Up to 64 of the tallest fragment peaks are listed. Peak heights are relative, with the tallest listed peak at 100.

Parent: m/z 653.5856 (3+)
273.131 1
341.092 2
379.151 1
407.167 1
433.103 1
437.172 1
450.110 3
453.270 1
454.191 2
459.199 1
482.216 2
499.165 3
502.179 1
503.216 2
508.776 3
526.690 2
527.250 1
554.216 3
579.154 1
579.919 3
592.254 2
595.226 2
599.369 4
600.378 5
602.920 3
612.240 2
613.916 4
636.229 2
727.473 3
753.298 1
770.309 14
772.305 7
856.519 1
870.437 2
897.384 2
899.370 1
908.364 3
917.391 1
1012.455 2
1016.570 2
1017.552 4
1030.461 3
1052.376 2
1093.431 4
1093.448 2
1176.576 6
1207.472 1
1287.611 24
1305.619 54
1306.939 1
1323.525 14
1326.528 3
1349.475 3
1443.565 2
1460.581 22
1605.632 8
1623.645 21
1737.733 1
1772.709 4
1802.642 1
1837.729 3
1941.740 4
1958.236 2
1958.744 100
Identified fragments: 482.216 (y3); 770.309 (y5); 454.191 (y6^2+); 1093.431 (y8); 1323.525 (y10); 1460.581 (y11); 1623.645 (y12); 499.165 (b3); 636.229 (b4); 1052.376 (b8); 526.690 (b8^2+); 595.226 (b9^2+); 1349.475 (b10); 1443.565 (y11-17); 1605.632 (y12-18); 1958.744 (parent)
Candidate: C(+119.00)LYHTEGEHC(+57.02)QFC(+57.02)R
Reliability: 0.85
Other possibilities: something else - 0.15
Share of listed intensity explained: 52%
Bonds covered: 8 of 13
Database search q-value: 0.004
Source protein: Laminin subunit beta-1 (LAMB1, P07942)
Position in protein: 1000-1013
Organism: Homo sapiens
Observed mass: 1957.735 Da
Order not fixed by the main ion series: C1-L2, T5-E6, G7-E8, F12-R14

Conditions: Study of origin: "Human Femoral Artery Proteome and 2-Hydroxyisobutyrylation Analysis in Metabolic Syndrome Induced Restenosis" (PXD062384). The sample analysed here came from Homo sapiens. Digestion: trypsin. Data acquired on timsTOF Pro. Charge deconvolution was applied to those fragments whose charge was readable.